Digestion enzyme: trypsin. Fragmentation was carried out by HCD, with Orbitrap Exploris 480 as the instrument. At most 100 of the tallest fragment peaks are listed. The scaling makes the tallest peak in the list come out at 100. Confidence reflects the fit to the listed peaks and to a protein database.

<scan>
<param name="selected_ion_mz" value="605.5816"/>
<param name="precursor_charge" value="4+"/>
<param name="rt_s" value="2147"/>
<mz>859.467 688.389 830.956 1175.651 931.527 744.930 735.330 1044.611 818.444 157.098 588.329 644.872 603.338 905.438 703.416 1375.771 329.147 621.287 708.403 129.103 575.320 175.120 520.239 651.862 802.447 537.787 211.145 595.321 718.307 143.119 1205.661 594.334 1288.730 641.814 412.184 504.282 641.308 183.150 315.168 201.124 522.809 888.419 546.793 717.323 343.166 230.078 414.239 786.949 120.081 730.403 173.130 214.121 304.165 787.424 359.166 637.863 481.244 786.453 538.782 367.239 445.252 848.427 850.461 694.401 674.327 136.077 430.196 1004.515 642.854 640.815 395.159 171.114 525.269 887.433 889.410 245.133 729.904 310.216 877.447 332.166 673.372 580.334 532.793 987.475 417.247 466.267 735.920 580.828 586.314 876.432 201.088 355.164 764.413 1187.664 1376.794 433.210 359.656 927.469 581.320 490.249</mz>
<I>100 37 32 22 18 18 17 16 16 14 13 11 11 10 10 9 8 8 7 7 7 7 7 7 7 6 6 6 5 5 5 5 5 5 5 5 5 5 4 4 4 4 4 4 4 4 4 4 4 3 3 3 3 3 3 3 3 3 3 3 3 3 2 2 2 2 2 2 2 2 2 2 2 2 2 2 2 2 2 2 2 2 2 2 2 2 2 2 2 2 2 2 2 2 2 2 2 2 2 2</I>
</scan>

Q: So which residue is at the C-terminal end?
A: R = arginine.

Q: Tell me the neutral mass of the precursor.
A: The calculation (m/z − 1.00728) × 4 returns 2418.297 Da.

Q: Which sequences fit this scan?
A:
  EALDKHGLDLIPLVGLNTSEER (99%)

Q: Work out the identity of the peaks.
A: 175.120 [y1], 201.088 [b2], 304.165 [y2], 310.216 [internal PLV], 359.166 [y6-H2O++], 359.656 [y6-NH3++], 367.239 [internal PLVG], 433.210 [y3], 481.244 [b9-H2O++], 490.249 [b9++], 520.239 [y4], 537.787 [b10-H2O++], 546.793 [b10++], 594.334 [b11-H2O++], 603.338 [b11++], 621.287 [y5], 642.854 [b12-H2O++], 651.862 [b12++], 708.403 [b13++], 717.323 [y6-H2O], 718.307 [y6-NH3], 735.330 [y6], 786.453 [b15++], 786.949 [b15++ M+1], 848.427 [y7], 887.433 [y8-H2O], 888.419 [y8-NH3], 905.438 [y8], 987.475 [y9-NH3], 1004.515 [y9], 1187.664 [b11-H2O], 1205.661 [b11]
Probable second peptide in the scan: VGGDISIMLLDKASLER (3+), giving 157.098 [b2], 214.121 [b3], 329.147 [b4], 417.247 [y3], 504.282 [y4], 575.320 [y5], 703.416 [y6], 818.444 [y7], 931.527 [y8], 1044.611 [y9], 1175.651 [y10], 1288.730 [y11], 1375.771 [y12]